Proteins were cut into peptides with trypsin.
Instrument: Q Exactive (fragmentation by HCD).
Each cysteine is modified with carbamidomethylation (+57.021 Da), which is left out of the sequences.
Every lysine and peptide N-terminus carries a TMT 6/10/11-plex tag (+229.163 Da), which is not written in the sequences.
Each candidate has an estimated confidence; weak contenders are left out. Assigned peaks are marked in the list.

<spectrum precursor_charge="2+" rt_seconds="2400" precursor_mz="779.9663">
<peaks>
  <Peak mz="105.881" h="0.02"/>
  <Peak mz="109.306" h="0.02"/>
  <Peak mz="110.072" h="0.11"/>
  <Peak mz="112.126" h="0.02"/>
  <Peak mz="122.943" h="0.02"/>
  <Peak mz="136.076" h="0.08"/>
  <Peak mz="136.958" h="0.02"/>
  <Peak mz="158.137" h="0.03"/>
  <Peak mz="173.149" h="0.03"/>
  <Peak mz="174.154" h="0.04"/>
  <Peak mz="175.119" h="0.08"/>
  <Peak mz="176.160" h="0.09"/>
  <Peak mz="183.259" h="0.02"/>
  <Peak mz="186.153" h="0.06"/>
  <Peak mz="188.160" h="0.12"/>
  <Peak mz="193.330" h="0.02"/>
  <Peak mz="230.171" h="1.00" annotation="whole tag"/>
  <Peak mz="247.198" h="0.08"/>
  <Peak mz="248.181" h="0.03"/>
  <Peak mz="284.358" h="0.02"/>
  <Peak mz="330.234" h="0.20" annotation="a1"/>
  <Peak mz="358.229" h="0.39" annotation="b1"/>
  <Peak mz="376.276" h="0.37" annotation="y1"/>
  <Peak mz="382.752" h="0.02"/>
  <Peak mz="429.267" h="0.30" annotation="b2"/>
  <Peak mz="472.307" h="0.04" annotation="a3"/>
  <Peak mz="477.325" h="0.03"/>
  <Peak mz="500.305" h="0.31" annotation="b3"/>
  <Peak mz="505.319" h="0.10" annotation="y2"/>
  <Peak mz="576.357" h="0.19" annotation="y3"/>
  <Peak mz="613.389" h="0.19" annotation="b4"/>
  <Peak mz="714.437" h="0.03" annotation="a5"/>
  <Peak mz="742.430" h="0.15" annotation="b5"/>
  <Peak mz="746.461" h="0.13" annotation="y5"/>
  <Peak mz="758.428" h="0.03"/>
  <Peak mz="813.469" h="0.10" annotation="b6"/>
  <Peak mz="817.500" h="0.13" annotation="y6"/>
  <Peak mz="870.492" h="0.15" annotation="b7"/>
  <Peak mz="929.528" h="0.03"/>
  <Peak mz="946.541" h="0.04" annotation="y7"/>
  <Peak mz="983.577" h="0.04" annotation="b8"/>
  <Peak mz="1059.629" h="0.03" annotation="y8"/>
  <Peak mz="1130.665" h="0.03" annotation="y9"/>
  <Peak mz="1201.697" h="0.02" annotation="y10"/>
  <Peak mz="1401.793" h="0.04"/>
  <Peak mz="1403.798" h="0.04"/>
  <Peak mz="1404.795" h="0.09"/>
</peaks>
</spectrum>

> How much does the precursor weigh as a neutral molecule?
The value is 1557.918 Da, the product of (m/z − 1.00728) and 2.

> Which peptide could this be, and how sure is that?
QAALEAGLAEK (secure)

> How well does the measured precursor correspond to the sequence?
With a calculated m/z of 779.9639, the error comes to +3.1 ppm.